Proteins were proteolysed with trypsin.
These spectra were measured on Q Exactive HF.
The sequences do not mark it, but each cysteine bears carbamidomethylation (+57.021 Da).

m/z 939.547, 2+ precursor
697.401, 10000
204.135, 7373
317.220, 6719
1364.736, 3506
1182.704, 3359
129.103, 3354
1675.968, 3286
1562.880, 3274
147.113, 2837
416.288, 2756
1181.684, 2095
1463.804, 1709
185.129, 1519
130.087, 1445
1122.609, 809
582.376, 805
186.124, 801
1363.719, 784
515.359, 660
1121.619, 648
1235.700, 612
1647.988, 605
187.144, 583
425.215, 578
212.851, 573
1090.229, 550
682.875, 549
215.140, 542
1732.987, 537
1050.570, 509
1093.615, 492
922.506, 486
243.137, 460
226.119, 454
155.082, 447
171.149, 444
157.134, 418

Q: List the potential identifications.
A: RALAGLDPQQALEVVLGK
Confidence in the match: very strong

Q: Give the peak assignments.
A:
y1-H2O: 129.103
y1-NH3: 130.087
y1: 147.113
int. AL-CO: 157.134
int. AL: 185.129
y2-H2O: 186.124
y2: 204.135
int. PQ: 226.119
y3: 317.220
y4: 416.288
int. PQQA: 425.215
y5: 515.359
b6: 582.376
b7: 697.401
b9: 922.506
b10: 1050.570
a11: 1093.615
b11: 1121.619
y11: 1181.684
b13: 1363.719

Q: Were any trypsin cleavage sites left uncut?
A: No cut occurred after R1, so the count is 1.